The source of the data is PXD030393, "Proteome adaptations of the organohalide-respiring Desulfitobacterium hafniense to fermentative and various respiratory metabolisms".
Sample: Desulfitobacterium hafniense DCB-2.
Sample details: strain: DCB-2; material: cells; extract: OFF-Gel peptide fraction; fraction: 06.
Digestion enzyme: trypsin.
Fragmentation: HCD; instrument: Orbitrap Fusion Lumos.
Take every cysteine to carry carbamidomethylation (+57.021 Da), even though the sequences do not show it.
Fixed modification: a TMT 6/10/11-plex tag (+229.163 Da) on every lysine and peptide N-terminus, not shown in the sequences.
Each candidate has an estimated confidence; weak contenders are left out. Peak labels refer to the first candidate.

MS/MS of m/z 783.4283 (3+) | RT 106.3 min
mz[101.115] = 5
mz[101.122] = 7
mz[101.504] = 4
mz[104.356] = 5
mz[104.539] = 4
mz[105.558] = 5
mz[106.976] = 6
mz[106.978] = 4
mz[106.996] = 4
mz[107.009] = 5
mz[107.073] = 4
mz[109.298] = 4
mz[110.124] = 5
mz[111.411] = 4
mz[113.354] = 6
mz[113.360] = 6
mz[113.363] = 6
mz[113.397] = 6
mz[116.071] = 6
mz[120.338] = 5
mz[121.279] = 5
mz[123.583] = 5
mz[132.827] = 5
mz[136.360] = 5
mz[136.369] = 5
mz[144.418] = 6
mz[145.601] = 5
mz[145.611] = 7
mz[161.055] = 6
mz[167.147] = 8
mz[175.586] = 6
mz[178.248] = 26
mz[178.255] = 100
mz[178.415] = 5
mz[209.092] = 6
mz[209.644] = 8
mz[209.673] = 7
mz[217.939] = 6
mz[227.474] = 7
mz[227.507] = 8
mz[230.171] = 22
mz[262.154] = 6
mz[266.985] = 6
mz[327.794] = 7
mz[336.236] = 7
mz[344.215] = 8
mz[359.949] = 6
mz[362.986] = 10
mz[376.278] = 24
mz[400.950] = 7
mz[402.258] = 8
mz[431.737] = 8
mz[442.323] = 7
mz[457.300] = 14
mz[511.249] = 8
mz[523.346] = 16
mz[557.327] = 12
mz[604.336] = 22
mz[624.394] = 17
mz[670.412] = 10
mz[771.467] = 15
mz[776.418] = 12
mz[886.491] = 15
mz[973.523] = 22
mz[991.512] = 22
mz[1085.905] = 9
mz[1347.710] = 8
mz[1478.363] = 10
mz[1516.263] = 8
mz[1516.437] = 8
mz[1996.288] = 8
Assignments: whole tag (230.171) | b1+ (344.215) | y1+ (376.278) | b2+ (457.300) | y2+ (523.346) | b3+ (604.336) | y3+ (624.394) | y4+ (771.467) | b5+ (776.418) | y5+ (886.491) | y6+ (973.523) | b7+ (991.512)
Candidates, best first:
1) NLM(ox)ATSQIGTLSDFTFK, probability 99%
Elemental formula: C99[13C]8H172N22[15N]2O32S; Precursor mass error: +5.6 ppm; Share of listed intensity explained: 30%; From protein: Putative cell wall binding repeat 2-containing protein (Dhaf_4483, B8FWI6); Position in protein: 494-510; Taxon: Desulfitobacterium hafniense; Order not fixed by the main ion series: A4-T5, S6-Q7, I8-L11